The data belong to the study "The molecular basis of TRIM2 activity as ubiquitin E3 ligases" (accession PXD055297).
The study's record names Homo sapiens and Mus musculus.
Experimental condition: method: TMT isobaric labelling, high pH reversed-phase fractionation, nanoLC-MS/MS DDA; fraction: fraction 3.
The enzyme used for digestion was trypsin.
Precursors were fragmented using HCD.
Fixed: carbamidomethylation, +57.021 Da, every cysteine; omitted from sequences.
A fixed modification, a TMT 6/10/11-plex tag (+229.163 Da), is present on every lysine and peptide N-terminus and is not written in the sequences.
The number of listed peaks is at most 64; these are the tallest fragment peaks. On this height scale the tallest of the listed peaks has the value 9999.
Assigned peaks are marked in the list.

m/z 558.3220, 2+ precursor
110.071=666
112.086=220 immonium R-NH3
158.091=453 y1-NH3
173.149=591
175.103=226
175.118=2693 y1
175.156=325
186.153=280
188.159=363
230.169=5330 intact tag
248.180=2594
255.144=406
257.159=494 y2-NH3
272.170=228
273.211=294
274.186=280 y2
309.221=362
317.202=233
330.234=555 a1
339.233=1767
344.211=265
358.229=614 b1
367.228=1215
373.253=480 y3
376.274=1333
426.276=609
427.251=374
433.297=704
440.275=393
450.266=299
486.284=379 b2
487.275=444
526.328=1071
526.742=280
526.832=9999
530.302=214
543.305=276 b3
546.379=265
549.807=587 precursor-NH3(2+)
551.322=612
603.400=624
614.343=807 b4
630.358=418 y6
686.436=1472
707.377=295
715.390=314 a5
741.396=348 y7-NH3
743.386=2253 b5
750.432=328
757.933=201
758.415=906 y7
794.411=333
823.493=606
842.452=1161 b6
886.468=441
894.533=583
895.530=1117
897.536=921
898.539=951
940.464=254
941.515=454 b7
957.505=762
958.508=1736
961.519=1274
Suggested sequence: QQGAEVVR (very high, 99%)
PTMs: only the fixed ones; Elemental formula: C44[13C]4H83N14[15N]O15; Theoretical neutral mass: 1114.6298 Da; Share of listed intensity explained: 33%; Bonds covered: 7 of 7; From protein: NmrA-like family domain-containing protein 1 (Nmral1, Q8K2T1); Residues: 49-56; Organism: Mus musculus; Order not shown by the fragments: none